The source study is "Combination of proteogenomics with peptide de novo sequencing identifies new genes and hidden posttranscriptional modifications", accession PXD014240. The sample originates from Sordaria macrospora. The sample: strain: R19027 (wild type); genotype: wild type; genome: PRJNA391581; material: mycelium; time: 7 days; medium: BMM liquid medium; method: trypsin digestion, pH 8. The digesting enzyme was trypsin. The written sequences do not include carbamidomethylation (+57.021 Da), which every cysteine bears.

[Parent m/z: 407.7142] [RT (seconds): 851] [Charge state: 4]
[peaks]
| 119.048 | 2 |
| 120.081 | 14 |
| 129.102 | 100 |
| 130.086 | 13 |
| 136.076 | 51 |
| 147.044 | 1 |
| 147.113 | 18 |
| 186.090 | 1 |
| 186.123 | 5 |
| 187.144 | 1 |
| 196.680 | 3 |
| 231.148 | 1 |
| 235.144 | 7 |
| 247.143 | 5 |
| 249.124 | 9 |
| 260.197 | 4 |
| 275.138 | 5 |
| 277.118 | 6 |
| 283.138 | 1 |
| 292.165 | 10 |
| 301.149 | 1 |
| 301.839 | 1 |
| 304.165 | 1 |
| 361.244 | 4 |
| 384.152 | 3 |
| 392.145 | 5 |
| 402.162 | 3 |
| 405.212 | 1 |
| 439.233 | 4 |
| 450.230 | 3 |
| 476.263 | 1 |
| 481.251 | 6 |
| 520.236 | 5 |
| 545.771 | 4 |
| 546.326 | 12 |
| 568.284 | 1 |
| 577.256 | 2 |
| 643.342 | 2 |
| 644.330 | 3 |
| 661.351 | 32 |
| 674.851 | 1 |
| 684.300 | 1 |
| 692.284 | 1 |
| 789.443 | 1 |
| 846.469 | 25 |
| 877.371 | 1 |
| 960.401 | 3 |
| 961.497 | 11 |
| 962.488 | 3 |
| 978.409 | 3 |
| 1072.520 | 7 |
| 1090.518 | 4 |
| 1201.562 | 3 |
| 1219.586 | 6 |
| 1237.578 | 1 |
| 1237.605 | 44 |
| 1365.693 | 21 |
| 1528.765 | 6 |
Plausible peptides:
* VYKFEDGKDGQTIK (confidence 0.99)
PTMs: none
Chemical formula: C73H114N18O24
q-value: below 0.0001
Protein's organism: Sordaria macrospora
Measured neutral mass: 1626.828 Da
Labelled peaks: 120.081 is Imm-F, 129.102 is y1-H2O+, 130.086 is y1-NH3+, 136.076 is Imm-Y, 147.113 is y1+, 186.123 is internal-GK, 235.144 is a2+, 249.124 is internal-FE-CO, 260.197 is y2+, 277.118 is internal-FE, 292.165 is internal-YK, 301.149 is internal-DGK, 361.244 is y3+, 392.145 is internal-FED, 402.162 is internal-DGQT, 405.212 is internal-KFE, 439.233 is internal-YKF, 481.251 is y9++, 520.236 is internal-KFED, 545.771 is y10++, 546.326 is y5+, 643.342 is y6-H2O+, 644.330 is y6-NH3+, 661.351 is y6+, 789.443 is y7+, 846.469 is y8+, 961.497 is y9+, 1072.520 is y10-H2O+, 1219.586 is y11-H2O+, 1237.605 is y11+, 1365.693 is y12+, 1528.765 is y13+